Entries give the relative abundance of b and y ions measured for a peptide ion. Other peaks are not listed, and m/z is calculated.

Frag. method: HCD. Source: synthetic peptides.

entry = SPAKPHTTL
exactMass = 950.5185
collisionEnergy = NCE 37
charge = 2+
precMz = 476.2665
#	m/z	rel_int [%]	assignment
1	132.102	15	y1
2	185.092	100	b2
3	233.150	45	y2
4	256.129	29	b3
5	309.672	6	b6(2+)
6	334.197	4	y3
7	360.195	13	b7(2+)
8	384.224	14	b4
9	410.719	4	b8(2+)
10	432.751	33	y8(2+)
11	471.256	26	y4
12	568.309	90	y5
13	618.336	34	b6
14	696.404	22	y6
15	719.383	5	b7
16	767.441	39	y7
17	864.494	4	y8
//

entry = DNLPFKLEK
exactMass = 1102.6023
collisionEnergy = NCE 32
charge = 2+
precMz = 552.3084
#	m/z	rel_int [%]	assignment
1	147.113	10	y1
2	230.077	100	b2
3	276.155	2	y2
4	343.161	6	b3
5	381.231	11	y6(2+)
6	389.239	7	y3
7	437.773	5	y7(2+)
8	494.795	2	y8(2+)
9	517.334	5	y4
10	664.403	5	y5
11	761.456	77	y6
12	828.461	2	b7
13	874.540	7	y7
14	957.504	2	b8
//

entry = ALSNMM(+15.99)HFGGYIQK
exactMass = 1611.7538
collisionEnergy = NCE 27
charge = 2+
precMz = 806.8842
#	m/z	rel_int [%]	assignment
1	147.113	24	y1
2	185.128	18	b2
3	272.160	5	b3
4	275.171	37	y2
5	386.203	6	b4
6	388.255	16	y3
7	517.244	6	b5
8	548.766	5	y9(2+)
9	551.319	6	y4
10	608.340	6	y5
11	613.260	10	b11(2+)
12	614.286	5	y10(2+)
13	665.362	39	y6
14	671.308	19	y11(2+)
15	714.824	100	y12(2+)
16	771.366	16	y13(2+)
17	801.338	18	b7
18	812.430	40	y7
19	948.407	16	b8
20	949.489	39	y8
21	1005.428	6	b9
22	1062.450	11	b10
23	1096.524	21	y9
24	1225.513	34	b11
25	1227.565	6	y10
26	1338.597	40	b12
27	1341.608	6	y11
28	1428.640	19	y12
29	1466.656	18	b13
//

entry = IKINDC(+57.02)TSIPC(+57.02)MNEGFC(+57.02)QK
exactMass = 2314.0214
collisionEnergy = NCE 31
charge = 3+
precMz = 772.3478
#	m/z	rel_int [%]	assignment
1	147.113	13	y1
2	242.186	7	b2
3	275.171	7	y2
4	435.202	25	y3
5	469.313	3	b4
6	582.270	11	y4
7	584.340	10	b5
8	587.228	2	y9(2+)
9	635.754	100	y10(2+)
10	639.292	37	y5
11	717.333	3	b12(2+)
12	744.371	6	b6
13	768.334	20	y6
14	845.419	6	b7
15	882.377	33	y7
16	932.451	38	b8
17	1013.418	38	y8
18	1045.535	36	b9
19	1173.449	26	y9
20	1270.501	64	y10
//

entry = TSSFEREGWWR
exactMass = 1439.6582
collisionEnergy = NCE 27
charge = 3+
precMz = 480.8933
#	m/z	rel_int [%]	assignment
1	175.119	1	y1
2	189.087	10	b2
3	361.198	1	y2
4	445.225	4	y6(2+)
5	509.746	7	y7(2+)
6	583.281	17	y8(2+)
7	604.299	2	y4
8	626.797	100	y9(2+)
9	670.313	43	y10(2+)
//

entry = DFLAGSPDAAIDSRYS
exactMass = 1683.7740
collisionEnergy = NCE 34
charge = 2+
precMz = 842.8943
#	m/z	rel_int [%]	assignment
1	106.050	5	y1
2	263.103	100	b2
3	269.113	3	y2
4	376.187	38	b3
5	425.214	6	y3
6	447.224	5	b4
7	504.245	5	b5
8	512.246	85	y4
9	547.759	15	y10(2+)
10	591.277	6	b6
11	627.273	26	y5
12	740.357	16	y6
13	811.394	15	y7
14	882.432	47	y8
15	997.458	11	y9
16	1094.511	85	y10
17	1181.543	12	y11
18	1238.565	41	y12
19	1309.602	21	y13
//

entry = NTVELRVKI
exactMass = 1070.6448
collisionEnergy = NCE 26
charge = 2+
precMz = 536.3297
#	m/z	rel_int [%]	assignment
1	132.102	7	y1
2	216.098	63	b2
3	260.197	9	y2
4	315.166	13	b3
5	359.265	3	y3
6	428.784	24	y7(2+)
7	444.209	10	b4
8	470.782	17	b8(2+)
9	479.308	31	y8(2+)
10	515.366	13	y4
11	628.450	30	y5
12	713.394	6	b6
13	757.493	87	y6
14	812.462	16	b7
15	856.561	100	y7
16	940.557	5	b8
17	957.609	4	y8
//

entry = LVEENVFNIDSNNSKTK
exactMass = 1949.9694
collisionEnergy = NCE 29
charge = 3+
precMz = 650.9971
#	m/z	rel_int [%]	assignment
1	147.113	5	y1
2	213.160	46	b2
3	248.160	9	y2
4	342.202	6	b3
5	376.255	3	y3
6	389.706	3	y7(2+)
7	447.220	3	y8(2+)
8	463.287	6	y4
9	471.245	2	b4
10	503.762	4	y9(2+)
11	560.783	9	y10(2+)
12	577.330	4	y5
13	585.288	5	b5
14	634.318	29	y11(2+)
15	683.852	8	y12(2+)
16	684.356	13	b6
17	691.373	7	y6
18	740.873	19	y13(2+)
19	778.405	27	y7
20	805.394	22	y14(2+)
21	831.425	2	b7
22	852.415	7	b15(2+)
23	869.916	100	y15(2+)
24	893.432	51	y8
25	919.450	21	y16(2+)
26	945.468	3	b8
27	1006.516	21	y9
28	1120.559	30	y10
29	1267.628	39	y11
30	1366.696	3	y12
31	1480.739	2	y13
//